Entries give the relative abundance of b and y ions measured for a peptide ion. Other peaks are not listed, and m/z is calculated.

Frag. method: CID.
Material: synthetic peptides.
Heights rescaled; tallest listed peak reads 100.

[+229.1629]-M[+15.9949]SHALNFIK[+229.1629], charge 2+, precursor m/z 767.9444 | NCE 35
376.2757: 67 y1+
464.2376: 100 b2+
636.4282: 33 y3+
750.4711: 67 y4+
863.5552: 33 y5+
934.5923: 33 y6+
1158.6832: 67 y8+
1159.6132: 67 b8+

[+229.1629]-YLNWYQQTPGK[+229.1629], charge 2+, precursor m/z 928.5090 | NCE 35
376.2757: 24 y1+
393.2336: 15 b1+
433.2972: 3 y2+
506.3176: 17 b2+
530.3500: 100 y3+
620.3605: 29 b3+
631.3976: 29 y4+
732.3959: 2 y10++
759.4562: 15 y5+
806.4398: 34 b4+
887.5148: 23 y6+
969.5032: 25 b5+
1050.5781: 29 y7+
1097.5618: 26 b6+
1225.6204: 33 b7+
1236.6575: 16 y8+
1326.6680: 53 b8+
1350.7003: 20 y9+
1463.7844: 10 y10+
1480.7422: 6 b10+

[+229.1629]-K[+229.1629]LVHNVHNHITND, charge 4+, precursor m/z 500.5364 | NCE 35
248.0877: 15 y2+
294.2177: 3 b1++
312.8847: 3 b4+++
349.1354: 9 y3+
350.7597: 29 b2++
355.1687: 1 y9+++
383.9218: 17 b6+++
400.2939: 9 b3++
425.6937: 7 y7++
429.6081: 9 b7+++
433.8778: 6 y11+++
462.2195: 6 y4+
467.6224: 100 b8+++
468.8234: 29 b4++
471.5725: 14 y12+++
513.3087: 81 b9+++
525.8448: 17 b5++
532.2494: 4 y9++
551.0034: 50 b10+++
575.3790: 22 b6++
584.6860: 27 b11+++
587.4281: 3 b1+
599.2784: 5 y5+
600.7789: 3 y10++
622.7003: 60 b12+++
643.9085: 6 b7++
650.3130: 2 y11++
700.5121: 8 b2+
706.8551: 2 y12++
713.3213: 2 y6+
769.4594: 5 b9++
799.5806: 1 b3+
850.3802: 4 y7+

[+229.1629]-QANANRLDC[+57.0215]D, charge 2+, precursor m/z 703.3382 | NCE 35
294.0754: 1 y2+
358.2288: 5 b1+
429.2659: 3 b2+
442.7486: 8 b6++
499.2906: 3 b7++
522.1865: 1 y4+
543.3088: 4 b3+
556.8041: 100 b8++
614.3459: 4 b4+
636.8195: 14 b9++
678.2875: 1 y5+
728.3889: 3 b5+
863.3676: 1 y7+
884.4900: 1 b6+
977.4105: 3 y8+
1048.4476: 6 y9+

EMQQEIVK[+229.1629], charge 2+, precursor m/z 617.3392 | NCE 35
359.2390: 6 y4++
376.2757: 100 y1+
389.1489: 5 b3+
423.2683: 3 y5++
475.3441: 97 y2+
487.2976: 16 y6++
517.2075: 8 b4+
552.8179: 10 y7++
588.4282: 54 y3+
646.2501: 21 b5+
717.4708: 14 y4+
759.3342: 32 b6+
845.5294: 18 y5+
858.4026: 30 b7+
973.5880: 3 y6+

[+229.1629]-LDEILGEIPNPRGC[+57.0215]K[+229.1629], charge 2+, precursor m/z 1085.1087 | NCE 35
343.2543: 3 b1+
376.2757: 4 y1+
458.2812: 37 b2+
529.2924: 3 y7++
536.3064: 2 y2+
585.8344: 7 y8++
587.3238: 42 b3+
593.3278: 10 y3+
650.3557: 1 y9++
678.8664: 3 y10++
700.4079: 39 b4+
735.4084: 3 y11++
788.9484: 3 b12++
791.9505: 10 y12++
813.4919: 35 b5+
817.4592: 1 b13++
846.4818: 25 y5+
856.4717: 53 y13++
870.5134: 21 b6+
897.4745: 3 b14++
913.9852: 8 y14++
960.5247: 5 y6+
999.5560: 87 b7+
1057.5774: 100 y7+
1112.6400: 45 b8+
1170.6615: 43 y8+
1209.6929: 2 b9+
1299.7041: 9 y9+
1323.7357: 10 b10+
1356.7256: 47 y10+
1469.8096: 28 y11+
1576.8896: 4 b12+
1582.8937: 13 y12+
1633.9111: 1 b13+
1711.9363: 19 y13+
1826.9633: 7 y14+

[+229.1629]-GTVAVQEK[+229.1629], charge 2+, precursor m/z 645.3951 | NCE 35
287.1917: 17 b1+
366.7263: 3 y4++
376.2757: 95 y1+
388.2393: 34 b2+
402.2448: 9 y5++
451.7791: 1 y6++
487.3078: 65 b3+
502.3029: 5 y7++
505.3183: 45 y2+
558.3448: 100 b4+
633.3769: 66 y3+
657.4133: 38 b5+
732.4453: 60 y4+
785.4719: 41 b6+
803.4824: 84 y5+
902.5508: 31 y6+
914.5145: 72 b7+
1003.5985: 20 y7+

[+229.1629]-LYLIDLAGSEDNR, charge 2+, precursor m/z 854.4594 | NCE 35
289.1619: 40 y2+
343.2543: 28 b1+
404.1888: 6 y3+
431.2067: 1 y8++
488.7202: 2 y9++
506.3176: 36 b2+
533.2314: 2 y4+
545.2622: 1 y10++
601.8042: 2 y11++
619.4017: 48 b3+
620.2634: 13 y5+
677.2849: 24 y6+
683.3359: 2 y12++
732.4857: 38 b4+
748.3220: 25 y7+
847.5127: 100 b5+
861.4061: 58 y8+
960.5967: 29 b6+
976.4330: 33 y9+
1031.6338: 36 b7+
1088.6553: 12 b8+
1089.5171: 39 y10+
1175.6874: 7 b9+
1202.6012: 28 y11+
1304.7300: 8 b10+
1365.6644: 44 y12+
1419.7568: 72 b11+
1533.7998: 5 b12+

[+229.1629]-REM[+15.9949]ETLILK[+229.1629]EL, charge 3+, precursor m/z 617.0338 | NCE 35
258.1606: 5 b2++
261.1445: 2 y2+
309.7048: 7 y3++
331.6783: 2 b3++
366.2469: 2 y4++
386.2713: 15 b1+
396.1996: 15 b4++
422.7889: 5 y5++
446.7234: 26 b5++
479.3309: 2 y6++
503.2655: 80 b6++
515.3139: 7 b2+
559.8075: 100 b7++
594.3760: 16 y8++
731.4865: 80 y4+
732.4150: 33 y10++
791.3919: 3 b4+
794.9785: 21 b9++
844.5705: 38 y5+
859.4998: 11 b10++
892.4396: 3 b5+
957.6546: 10 y6+
1005.5236: 10 b6+
1058.7023: 11 y7+
1118.6077: 7 b7+

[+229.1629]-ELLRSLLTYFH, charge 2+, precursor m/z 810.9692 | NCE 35
303.1452: 9 y2+
359.2128: 4 b1+
414.7607: 1 b5++
466.2085: 7 y3+
471.3027: 3 b6++
472.2969: 4 b2+
527.8447: 4 b7++
567.2562: 9 y4+
578.3686: 13 b8++
585.3809: 6 b3+
631.8664: 1 y10++
659.9003: 57 b9++
680.3402: 9 y5+
733.4344: 100 b10++
741.4821: 9 b4+
793.4243: 22 y6+
828.5141: 2 b5+
880.4564: 3 y7+
941.5981: 9 b6+
1036.5575: 4 y8+
1054.6823: 23 b7+
1149.6415: 5 y9+
1155.7299: 12 b8+
1262.7256: 6 y10+
1318.7932: 27 b9+
1465.8616: 62 b10+

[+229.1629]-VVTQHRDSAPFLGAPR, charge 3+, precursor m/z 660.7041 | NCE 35
329.2386: 33 b1+
400.2303: 33 y4+
428.3070: 17 b2+
458.2560: 17 y9++
475.7903: 50 b6++
513.3143: 33 y5+
529.3547: 33 b3+
533.3038: 100 b7++
576.8198: 33 b8++
593.8200: 33 y11++
612.3383: 67 b9++
726.3787: 17 y13++
734.3989: 50 b11++
757.4355: 83 y7+
776.9026: 33 y14++
790.9410: 50 b12++
794.4722: 33 b5+
819.4517: 83 b13++
826.4368: 100 y15++
828.4727: 50 y8+
854.9703: 83 b14++
903.4966: 67 b15++
915.5047: 67 y9+
1030.5316: 50 y10+

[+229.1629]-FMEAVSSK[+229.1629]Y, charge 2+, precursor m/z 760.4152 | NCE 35
377.2386: 36 b1+
508.2791: 27 b2+
539.3391: 14 y2+
626.3711: 23 y3+
637.3217: 75 b3+
669.8782: 100 b8++
708.3588: 58 b4+
713.4031: 84 y4+
807.4272: 51 b5+
812.4716: 44 y5+
883.5087: 68 y6+
894.4592: 18 b6+
981.4913: 7 b7+
1012.5513: 37 y7+
1143.5917: 60 y8+

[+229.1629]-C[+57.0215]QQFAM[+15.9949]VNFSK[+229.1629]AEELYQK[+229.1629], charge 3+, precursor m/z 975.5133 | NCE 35
646.3180: 20 b3+
667.3976: 20 y3+
780.4817: 20 y4+
864.4235: 20 b5+
908.0063: 40 y11++
909.5243: 40 y5+
943.9865: 100 b12++
957.5405: 60 y12++
1008.5078: 20 b13++
1073.0291: 20 b14++
1109.6040: 40 y7+
1129.5712: 20 b15++
1275.1321: 20 b17++